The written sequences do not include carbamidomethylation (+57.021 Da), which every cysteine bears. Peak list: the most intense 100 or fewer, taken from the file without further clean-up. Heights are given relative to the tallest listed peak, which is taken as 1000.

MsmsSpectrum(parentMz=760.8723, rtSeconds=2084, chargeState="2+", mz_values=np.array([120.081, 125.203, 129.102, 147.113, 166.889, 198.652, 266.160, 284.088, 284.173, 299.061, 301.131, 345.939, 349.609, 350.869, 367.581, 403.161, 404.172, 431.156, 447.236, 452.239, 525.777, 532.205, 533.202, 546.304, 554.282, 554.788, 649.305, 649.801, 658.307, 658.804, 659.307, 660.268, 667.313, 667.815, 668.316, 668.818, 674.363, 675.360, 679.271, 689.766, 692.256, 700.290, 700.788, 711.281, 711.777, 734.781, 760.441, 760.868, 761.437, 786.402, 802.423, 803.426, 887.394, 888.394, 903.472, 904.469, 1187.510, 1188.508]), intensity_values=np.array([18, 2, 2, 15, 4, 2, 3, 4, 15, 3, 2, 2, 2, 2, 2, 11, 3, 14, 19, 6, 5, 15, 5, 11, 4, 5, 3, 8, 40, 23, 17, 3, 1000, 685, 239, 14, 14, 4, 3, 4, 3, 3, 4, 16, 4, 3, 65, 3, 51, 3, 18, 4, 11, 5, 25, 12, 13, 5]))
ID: [+42.0106]-KENGFTQQVYHK
How sure: 0.90
Competing matches: none
Mods: acetylation on the N-terminus
Chemical formula: C68H101N19O21
Monoisotopic mass: 1519.7419 Da
Error: -7.8 ppm
Matched intensity: 85%
Bond coverage: 9 of 11
Protein: La-related protein 1B (LARP1B, Q659C4)
Taxon: Homo sapiens
Neutral mass: 1519.730 Da
Stretches of unproven order: K1-N3
Marked peaks: 147.113: y(1) | 284.173: y(2) | 447.236: y(3) | 546.304: y(4) | 674.363: y(5) | 802.423: y(6) | 903.472: y(7) | 452.239: y(7)(2+) | 525.777: y(8)(2+) | 554.282: y(9)(2+) | 129.102: y(1)-H2O | 266.160: y(2)-H2O | 667.313: y(11)-NH3(2+) | 301.131: internal YH | 120.081: imm(F) | 554.788: y(9)(2+) 13C | 667.815: y(11)-NH3(2+) 13C | 668.316: y(11)-NH3(2+) 13C2 | 668.818: y(11)-NH3(2+) 13C3 | 803.426: y(6) 13C | 904.469: y(7) 13C

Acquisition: Sample species: Homo sapiens. Spectra were acquired by HCD fragmentation.